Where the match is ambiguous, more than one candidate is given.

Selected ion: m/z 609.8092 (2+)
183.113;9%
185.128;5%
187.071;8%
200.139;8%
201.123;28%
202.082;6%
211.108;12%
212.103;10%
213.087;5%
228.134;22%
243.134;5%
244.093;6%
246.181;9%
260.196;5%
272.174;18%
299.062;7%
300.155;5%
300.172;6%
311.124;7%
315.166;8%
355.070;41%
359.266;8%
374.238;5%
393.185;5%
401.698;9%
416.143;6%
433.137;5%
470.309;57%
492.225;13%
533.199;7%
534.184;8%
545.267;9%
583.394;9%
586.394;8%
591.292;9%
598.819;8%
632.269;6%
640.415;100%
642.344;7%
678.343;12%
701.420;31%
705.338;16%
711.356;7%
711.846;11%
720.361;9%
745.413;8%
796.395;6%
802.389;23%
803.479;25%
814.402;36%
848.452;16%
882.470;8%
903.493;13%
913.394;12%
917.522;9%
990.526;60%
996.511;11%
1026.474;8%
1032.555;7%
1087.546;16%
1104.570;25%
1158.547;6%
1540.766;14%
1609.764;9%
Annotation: 640.415 y6; 470.309 y4; 803.479 y7; 917.522 y8; 583.394 y5; 187.071 b2; 1032.555 y9; 416.143 b4
Likeliest peptide: ADDNYGLPVVR - very high
Molecular formula: C53H83N15O18
Calculated mass: 1217.6041 Da
Mass error: -0.2 ppm
Share of listed intensity explained: 24%
Bonds covered: 6 of 10
Organism: Saccharomyces cerevisiae
Precursor neutral mass: 1217.604 Da

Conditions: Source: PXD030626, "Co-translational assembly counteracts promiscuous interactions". The biological source of the sample is Saccharomyces cerevisiae. Experimental condition: material: affinity pull-down eluate. Digestion: trypsin. The instrument used was Orbitrap Fusion Lumos. Multiply charged fragments may be listed at their singly charged m/z, since the data were charge-deconvoluted.